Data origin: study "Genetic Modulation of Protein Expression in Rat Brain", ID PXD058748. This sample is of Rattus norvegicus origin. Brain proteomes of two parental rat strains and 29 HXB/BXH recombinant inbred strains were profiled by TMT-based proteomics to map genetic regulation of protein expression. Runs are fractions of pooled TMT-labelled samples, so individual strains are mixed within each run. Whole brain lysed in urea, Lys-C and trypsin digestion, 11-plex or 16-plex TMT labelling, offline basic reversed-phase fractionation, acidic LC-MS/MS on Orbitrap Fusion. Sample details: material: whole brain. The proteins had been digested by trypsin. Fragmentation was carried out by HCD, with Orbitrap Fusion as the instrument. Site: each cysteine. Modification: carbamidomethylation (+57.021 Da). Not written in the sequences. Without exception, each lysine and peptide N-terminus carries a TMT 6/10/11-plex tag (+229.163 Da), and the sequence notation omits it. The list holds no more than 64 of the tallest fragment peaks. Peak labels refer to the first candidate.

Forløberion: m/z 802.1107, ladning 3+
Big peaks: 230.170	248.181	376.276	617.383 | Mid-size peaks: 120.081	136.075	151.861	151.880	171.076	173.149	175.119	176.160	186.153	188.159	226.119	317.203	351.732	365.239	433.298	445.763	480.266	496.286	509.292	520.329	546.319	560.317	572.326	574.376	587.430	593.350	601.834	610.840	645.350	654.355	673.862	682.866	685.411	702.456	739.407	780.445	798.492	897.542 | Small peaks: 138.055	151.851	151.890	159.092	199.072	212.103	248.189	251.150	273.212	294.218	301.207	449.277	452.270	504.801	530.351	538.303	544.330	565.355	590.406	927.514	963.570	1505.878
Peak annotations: 376.276 [y1]; 433.298 [y2]; 520.329 [y3]; 617.383 [y4]; 780.445 [y5]; 927.514 [y6]; 587.430 [b1]; 294.218 [b1 2+]; 702.456 [b2]; 351.732 [b2 2+]; 445.763 [b4 2+]; 496.286 [b5 2+]; 560.317 [b6 2+]; 610.840 [b7 2+]; 654.355 [b8 2+]; 682.866 [b9 2+]; 739.407 [b10 2+]; 601.834 [b7-H2O 2+]; 645.350 [b8-H2O 2+]; 673.862 [b9-H2O 2+]; 120.081 [imm F]; 136.075 [imm Y]; 230.170 [tag ion]
Assignment: KDMGTQTSGLFYPSGK
Match confidence: 0.99
Modifications: only the fixed ones | Molecular formula: C99[13C]12H177N22[15N]3O31S | Monoisotopic mass: 2403.3077 Da | Mass error: +1.1 ppm | Matched intensity: 55% | From protein: Double zinc ribbon and ankyrin repeat-containing protein 1 (Dzank1, D4A039) | Organism: Rattus norvegicus